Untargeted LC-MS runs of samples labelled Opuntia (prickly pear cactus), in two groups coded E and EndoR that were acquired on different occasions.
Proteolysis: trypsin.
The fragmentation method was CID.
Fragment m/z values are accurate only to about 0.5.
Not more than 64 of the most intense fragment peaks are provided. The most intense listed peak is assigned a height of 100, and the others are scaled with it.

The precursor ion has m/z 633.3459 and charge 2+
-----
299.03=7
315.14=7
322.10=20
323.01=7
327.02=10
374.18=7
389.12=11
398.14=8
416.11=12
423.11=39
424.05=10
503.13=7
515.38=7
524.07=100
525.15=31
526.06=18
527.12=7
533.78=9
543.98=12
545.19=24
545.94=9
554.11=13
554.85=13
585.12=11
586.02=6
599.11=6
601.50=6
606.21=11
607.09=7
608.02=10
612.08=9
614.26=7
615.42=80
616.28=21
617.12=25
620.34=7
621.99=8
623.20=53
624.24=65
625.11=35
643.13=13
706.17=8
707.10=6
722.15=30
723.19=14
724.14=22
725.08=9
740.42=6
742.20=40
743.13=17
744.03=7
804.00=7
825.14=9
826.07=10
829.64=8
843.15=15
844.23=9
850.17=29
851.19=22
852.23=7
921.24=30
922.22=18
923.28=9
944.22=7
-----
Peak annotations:
| m/z | ion |
|---|---|
| 322.10 | y2 |
| 327.02 | b4-H2O |
| 398.14 | b5-H2O |
| 416.11 | b5 |
| 423.11 | y3 |
| 424.05 | y3 M+1 |
| 524.07 | y4 |
| 525.15 | y4 M+1 |
| 543.98 | b6 |
| 554.11 | y10 2+ |
| 606.21 | y5-NH3 |
| 623.20 | y5 |
| 624.24 | parent-H2O 2+ |
| 643.13 | b7 |
| 722.15 | y6 |
| 723.19 | y6 M+1 |
| 724.14 | b8-H2O |
| 725.08 | b8-H2O M+1 |
| 742.20 | b8 |
| 743.13 | b8 M+1 |
| 843.15 | b9 |
| 844.23 | b9 M+1 |
| 850.17 | y7 |
| 921.24 | y8 |
| 922.22 | y8 M+1 |
| 944.22 | b10 |
Candidate peptides:
  ASSVAQVVTTFR (99%)
Mods: none | Calculated mass: 1264.6776 Da | Error: -0.2 ppm | Matched intensity: 57% | Bond coverage: 8 of 11 | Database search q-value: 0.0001 | Measured neutral mass: 1264.677 Da